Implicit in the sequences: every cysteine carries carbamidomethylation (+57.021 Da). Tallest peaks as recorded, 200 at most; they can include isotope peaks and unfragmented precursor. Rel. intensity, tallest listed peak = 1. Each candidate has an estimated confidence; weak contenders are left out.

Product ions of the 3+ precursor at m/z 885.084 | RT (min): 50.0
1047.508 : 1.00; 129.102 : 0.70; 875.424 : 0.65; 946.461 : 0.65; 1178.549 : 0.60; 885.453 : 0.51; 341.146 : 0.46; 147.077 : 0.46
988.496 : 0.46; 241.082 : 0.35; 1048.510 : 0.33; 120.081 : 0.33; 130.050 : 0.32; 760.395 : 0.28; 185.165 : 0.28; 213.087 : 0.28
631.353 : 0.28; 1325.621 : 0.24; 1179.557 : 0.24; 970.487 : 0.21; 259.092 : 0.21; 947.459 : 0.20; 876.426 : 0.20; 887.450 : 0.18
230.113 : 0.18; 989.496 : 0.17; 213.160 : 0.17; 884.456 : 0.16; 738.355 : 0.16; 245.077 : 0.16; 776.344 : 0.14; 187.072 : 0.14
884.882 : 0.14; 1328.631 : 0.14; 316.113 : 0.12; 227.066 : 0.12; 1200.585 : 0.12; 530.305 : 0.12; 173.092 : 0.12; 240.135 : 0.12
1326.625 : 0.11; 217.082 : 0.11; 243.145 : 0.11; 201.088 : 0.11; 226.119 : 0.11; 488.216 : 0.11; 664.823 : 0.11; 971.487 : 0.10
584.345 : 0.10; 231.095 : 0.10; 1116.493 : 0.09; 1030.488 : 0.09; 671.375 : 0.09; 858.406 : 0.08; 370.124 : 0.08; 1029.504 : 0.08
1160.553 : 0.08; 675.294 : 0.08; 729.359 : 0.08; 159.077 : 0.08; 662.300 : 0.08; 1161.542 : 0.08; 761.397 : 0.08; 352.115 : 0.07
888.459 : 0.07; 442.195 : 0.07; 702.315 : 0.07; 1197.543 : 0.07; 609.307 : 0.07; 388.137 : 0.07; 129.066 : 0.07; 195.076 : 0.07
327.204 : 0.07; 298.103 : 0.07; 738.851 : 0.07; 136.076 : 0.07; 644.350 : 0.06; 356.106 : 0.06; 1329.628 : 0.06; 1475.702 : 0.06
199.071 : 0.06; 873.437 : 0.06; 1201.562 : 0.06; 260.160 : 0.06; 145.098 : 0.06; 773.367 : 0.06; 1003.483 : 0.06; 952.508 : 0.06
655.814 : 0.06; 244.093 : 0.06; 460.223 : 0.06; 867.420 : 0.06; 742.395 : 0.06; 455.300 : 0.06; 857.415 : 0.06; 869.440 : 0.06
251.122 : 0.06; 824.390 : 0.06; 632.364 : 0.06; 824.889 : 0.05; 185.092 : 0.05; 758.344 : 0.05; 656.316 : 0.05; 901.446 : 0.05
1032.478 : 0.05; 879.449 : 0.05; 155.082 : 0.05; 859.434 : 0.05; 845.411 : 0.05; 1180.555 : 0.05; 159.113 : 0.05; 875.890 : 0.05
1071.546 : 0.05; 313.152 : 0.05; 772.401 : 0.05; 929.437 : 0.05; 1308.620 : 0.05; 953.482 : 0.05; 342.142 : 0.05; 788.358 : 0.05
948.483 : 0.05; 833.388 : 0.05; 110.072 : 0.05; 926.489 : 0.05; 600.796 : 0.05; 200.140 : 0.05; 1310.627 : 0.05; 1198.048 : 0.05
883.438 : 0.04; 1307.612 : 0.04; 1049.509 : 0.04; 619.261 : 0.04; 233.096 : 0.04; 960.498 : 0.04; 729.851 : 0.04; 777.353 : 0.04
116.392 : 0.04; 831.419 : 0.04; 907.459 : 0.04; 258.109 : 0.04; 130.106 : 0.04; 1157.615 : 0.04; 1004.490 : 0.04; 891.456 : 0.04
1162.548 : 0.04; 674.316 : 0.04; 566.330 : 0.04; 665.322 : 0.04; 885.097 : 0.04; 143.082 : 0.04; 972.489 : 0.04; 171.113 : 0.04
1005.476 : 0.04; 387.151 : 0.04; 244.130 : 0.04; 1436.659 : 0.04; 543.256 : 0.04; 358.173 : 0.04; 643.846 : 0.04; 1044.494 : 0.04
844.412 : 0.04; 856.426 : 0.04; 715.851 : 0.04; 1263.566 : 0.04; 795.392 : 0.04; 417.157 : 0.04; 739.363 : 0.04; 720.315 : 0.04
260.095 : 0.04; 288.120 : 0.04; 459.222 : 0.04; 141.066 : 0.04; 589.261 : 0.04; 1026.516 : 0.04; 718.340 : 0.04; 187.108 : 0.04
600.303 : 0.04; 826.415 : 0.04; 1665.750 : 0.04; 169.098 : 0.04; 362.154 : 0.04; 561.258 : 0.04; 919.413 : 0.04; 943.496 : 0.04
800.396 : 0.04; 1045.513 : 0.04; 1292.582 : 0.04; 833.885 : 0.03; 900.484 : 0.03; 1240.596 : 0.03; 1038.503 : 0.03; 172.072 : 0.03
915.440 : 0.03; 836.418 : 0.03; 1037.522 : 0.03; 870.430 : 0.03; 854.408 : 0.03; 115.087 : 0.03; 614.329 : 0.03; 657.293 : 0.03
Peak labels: y1 (147.077) | y2 (260.160) | y4 (530.305) | y5 (631.353) | y6 (760.395) | y7 (875.424) | y8 (946.461) | y9 (1047.508) | y10 (1178.549) | y11 (1325.621) | y14 (1665.750) | y14++ (833.388) | b2 (213.160) | b3 (327.204) | b4 (455.300) | b5 (584.345) | b6 (671.375) | b8 (887.450) | b9 (988.496) | b11 (1200.585) | b11++ (600.796) | b12 (1328.631) | b12++ (664.823) | b13 (1475.702) | b13++ (738.355) | b15++ (854.408) | b21++ (1197.543) | y1-H2O (129.066) | y1-NH3 (130.050) | y5-NH3 (614.329) | y7-H2O (857.415) | y7-NH3 (858.406) | y8-NH3 (929.437) | y9-H2O (1029.504) | y9-NH3 (1030.488) | y11-H2O (1307.612) | y12-NH3 (1436.659) | y12-H2O++ (718.340) | y13-NH3++ (776.344) | b5-H2O (566.330) | b8-H2O (869.440) | b8-NH3 (870.430) | b9-H2O (970.487) | b12-H2O (1310.627) | b12-H2O++ (655.814) | b13-H2O++ (729.359) | a2 (185.165) | a9 (960.498) | int(TA-CO) (145.098) | int(TA-H2O) (155.082) | int(AD-CO) (159.077) | int(TA) (173.092) | int(PD-CO) (185.092) | int(AD) (187.072) | int(ES-H2O) (199.071) | int(PD) (213.087) | int(ES) (217.082) | int(DE-H2O) (227.066) | int(MT) (233.096) | int(NK) (243.145) | int(DQ) (244.093) | int(DE) (245.077) | int(TAD) (288.120) | int(ADE-H2O) (298.103) | int(ADE) (316.113) | int(PDQ) (341.146) | int(TPDQ) (442.195) | int(NKES) (459.222) | int(PDQF) (488.216) | imm(F) (120.081) | b12-H2O++ isotope (656.316) | b12++ isotope (665.322) | b13++ isotope (738.851) | y6 isotope (761.397) | y14++ isotope (833.885) | y7 isotope (876.426) | b8 isotope (888.459) | y8 isotope (947.459) | b9-H2O isotope (971.487) | b9-H2O 2nd isotope (972.489) | b9 isotope (989.496) | y9 isotope (1048.510) | y9 2nd isotope (1049.509) | y10 isotope (1179.557) | y10 2nd isotope (1180.555) | b21++ isotope (1198.048) | y11-H2O isotope (1308.620) | y11 isotope (1326.625) | b12 isotope (1329.628)
Call: LVNKESSETPDQFMTADETRNLQ
Probability: 0.99
Modifications: none; Intensity explained: 63%; Backbone bonds with an ion: 18 of 22; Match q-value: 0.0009; Taxon: Homo sapiens; Observed mass: 2652.230 Da

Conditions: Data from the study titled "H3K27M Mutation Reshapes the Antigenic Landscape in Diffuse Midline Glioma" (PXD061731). Organism(s): Homo sapiens. The sample: strain: BT245; material: cells; genotype: H3K27M knockout (mutant H3F3A allele disrupted); health: diffuse midline glioma, H3K27-altered; treatment: untreated; medium: tumour stem medium; extract: HLA class I immunoprecipitation (W6/32). Digestion protocol: none (no protease). The measurements used Orbitrap Exploris 480 as the mass spectrometer and HCD for fragmentation.